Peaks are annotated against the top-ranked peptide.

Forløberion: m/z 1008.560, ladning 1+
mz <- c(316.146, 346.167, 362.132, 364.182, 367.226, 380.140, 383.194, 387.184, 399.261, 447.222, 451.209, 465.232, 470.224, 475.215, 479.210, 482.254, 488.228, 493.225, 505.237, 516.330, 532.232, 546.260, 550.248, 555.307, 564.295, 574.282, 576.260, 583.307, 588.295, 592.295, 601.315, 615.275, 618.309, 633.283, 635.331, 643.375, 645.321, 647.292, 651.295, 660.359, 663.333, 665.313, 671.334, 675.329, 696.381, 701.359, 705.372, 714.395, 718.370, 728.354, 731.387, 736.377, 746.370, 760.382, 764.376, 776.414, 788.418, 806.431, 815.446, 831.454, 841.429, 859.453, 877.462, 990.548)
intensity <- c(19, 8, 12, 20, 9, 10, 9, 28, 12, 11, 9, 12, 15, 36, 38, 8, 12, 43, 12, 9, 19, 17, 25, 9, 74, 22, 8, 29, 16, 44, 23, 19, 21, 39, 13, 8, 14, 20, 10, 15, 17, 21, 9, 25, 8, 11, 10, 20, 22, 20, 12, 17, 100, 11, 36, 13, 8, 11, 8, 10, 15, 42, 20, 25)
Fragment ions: 516.330: y5 | 364.182: b3 +IYS | 493.225: b4 +E | 592.295: b5 +V | 663.333: b6 +A | 764.376: b7 +T | 877.462: b8 +L | 399.261: y4-H2O | 714.395: y7-H2O | 475.215: b4-H2O | 574.282: b5-H2O | 645.321: b6-H2O | 746.370: b7-H2O | 859.453: b8-H2O | 465.232: a4 | 564.295: a5 | 635.331: a6 | 736.377: a7 | 990.548: parent-H2O | 316.146: SEV internal | 362.132: YSE-H2O internal | 380.140: YSE internal | 387.184: SEVA internal | 479.210: YSEV internal
Candidates, best first:
1. IYSEVATLI (prob. 99%)
Modifications: none | Molecular formula: C47H77N9O15 | Theoretical neutral mass: 1007.5539 Da | Intensity explained: 54% | From protein: Pericentriolar material 1 protein (PCM1, Q15154) | Location: 1385-1393 | Taxon: Homo sapiens | Order taken from the database: I1-S3

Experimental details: Biological source: Homo sapiens. Recorded for this sample: material: pleural effusion cells; clinical group: epithelioid malignant pleural mesothelioma; extract: HLA class I peptides (W6/32 immunoprecipitation). The peptides went into the measurement without being digested by a protease. Mass spectrometer used: Bruker Daltonics timsTOF series.